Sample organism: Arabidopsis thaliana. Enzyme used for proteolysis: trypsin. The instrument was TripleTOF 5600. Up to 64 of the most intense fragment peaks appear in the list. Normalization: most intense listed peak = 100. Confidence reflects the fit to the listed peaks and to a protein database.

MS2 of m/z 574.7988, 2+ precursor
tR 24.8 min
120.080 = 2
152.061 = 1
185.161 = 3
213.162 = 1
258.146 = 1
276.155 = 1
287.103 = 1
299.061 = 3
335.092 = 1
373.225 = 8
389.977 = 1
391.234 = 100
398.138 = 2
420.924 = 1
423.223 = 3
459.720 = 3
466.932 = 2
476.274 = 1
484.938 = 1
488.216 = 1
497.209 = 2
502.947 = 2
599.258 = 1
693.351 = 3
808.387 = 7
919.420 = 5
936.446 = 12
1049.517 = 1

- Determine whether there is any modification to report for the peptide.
  No, none to report.

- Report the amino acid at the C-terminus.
  Lysine, symbol K.

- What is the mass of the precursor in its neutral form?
  1147.583 Da, obtained as 2 × (m/z − 1.00728).

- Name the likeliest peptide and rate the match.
  VLQDGNVFEK
Chance of being right: 99%
Could also be: -

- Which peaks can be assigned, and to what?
  120.080	immonium F
213.162	b2
258.146	y2-H2O
276.155	y2
423.223	y3
459.720	y8-H2O^2
693.351	y6
808.387	y7
919.420	y8-NH3
936.446	y8
1049.517	y9

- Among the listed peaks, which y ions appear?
  y2, y3, y6, y7, y8 and y9.